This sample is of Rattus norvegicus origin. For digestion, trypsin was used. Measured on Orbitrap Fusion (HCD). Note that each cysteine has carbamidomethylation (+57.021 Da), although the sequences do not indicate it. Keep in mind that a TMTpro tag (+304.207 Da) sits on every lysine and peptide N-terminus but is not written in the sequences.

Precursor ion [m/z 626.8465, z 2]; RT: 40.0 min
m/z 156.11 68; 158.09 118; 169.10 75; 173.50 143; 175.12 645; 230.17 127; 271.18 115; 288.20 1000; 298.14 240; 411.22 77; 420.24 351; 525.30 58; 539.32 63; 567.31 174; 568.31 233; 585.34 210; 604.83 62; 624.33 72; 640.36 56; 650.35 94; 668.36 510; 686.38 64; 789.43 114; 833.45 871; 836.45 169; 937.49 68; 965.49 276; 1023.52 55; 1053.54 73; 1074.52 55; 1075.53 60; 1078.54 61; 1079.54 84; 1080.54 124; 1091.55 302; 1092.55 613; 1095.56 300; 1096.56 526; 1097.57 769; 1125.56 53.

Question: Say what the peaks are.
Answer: {"y1 +R": 175.12, "y2 +L": 288.20, "y5 +PAE": 585.34, "y6 +T": 686.38, "y7 +F": 833.45, "b1 +D": 420.24, "b2 +F": 567.31, "b3 +T": 668.36, "b5 +PA": 836.45, "b6 +E": 965.49, "y1-NH3": 158.09, "y2-NH3": 271.18, "y5-NH3": 568.31, "b3-H2O": 650.35, "a2": 539.32, "a3": 640.36, "a6": 937.49, "int. PA": 169.10, "int. PAE": 298.14, "int. PAEL": 411.22}

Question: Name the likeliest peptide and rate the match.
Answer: DFTPAELR
P(correct): 99%